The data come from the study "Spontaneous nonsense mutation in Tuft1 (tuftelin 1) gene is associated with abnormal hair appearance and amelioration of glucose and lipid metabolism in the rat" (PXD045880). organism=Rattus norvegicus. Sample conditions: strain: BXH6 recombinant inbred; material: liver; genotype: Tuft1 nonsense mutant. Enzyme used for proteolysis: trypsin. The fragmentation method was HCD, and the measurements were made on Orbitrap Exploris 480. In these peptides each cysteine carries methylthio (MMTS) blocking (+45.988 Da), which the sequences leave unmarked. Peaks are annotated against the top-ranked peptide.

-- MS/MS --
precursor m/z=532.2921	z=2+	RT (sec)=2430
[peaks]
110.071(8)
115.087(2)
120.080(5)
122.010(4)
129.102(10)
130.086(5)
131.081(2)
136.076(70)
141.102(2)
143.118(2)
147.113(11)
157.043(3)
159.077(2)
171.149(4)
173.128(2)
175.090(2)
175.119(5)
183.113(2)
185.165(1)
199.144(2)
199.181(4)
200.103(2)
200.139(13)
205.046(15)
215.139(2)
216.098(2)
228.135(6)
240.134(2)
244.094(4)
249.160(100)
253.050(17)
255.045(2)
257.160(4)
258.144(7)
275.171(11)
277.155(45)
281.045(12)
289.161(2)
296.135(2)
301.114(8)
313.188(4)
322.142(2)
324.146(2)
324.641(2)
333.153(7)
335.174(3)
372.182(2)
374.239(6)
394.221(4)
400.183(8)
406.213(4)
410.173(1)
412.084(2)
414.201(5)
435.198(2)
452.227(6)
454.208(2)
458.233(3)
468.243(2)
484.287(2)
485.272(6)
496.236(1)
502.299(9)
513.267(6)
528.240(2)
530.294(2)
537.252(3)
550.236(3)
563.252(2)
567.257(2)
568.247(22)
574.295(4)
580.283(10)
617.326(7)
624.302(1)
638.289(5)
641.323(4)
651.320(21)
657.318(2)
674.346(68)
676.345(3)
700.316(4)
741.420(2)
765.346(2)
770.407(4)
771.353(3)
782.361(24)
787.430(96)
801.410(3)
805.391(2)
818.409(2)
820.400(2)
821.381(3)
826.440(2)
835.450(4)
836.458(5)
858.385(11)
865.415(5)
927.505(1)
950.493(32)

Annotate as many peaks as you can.
147.113 is y_1 | 275.171 is y_2 | 374.239 is y_3 | 502.299 is y_4 | 617.326 is y_5 | 674.346 is y_6 | 787.430 is y_7 | 394.221 is y_7++ | 950.493 is y_8 | 277.155 is b_2 | 129.102 is y_1-H2O | 130.086 is y_1-NH3 | 257.160 is y_2-H2O | 258.144 is y_2-NH3 | 484.287 is y_4-H2O | 485.272 is y_4-NH3 | 657.318 is y_6-NH3 | 770.407 is y_7-NH3 | 249.160 is a_2 | 200.139 is internal QV-CO | 216.098 is internal DQ-CO | 228.135 is internal QV | 244.094 is internal DQ | 301.114 is internal GDQ | 400.183 is internal GDQV | 414.201 is internal IGDQ | 136.076 is Y immonium

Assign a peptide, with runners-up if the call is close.
IYIGDQVQK - confident
Probable co-eluting peptide: CMMAQYNR [z=2] - 175.119 is y_1 | 281.045 is b_2 | 289.161 is y_2 | 412.084 is b_3 | 452.227 is y_3 | 580.283 is y_4 | 651.320 is y_5 | 782.361 is y_6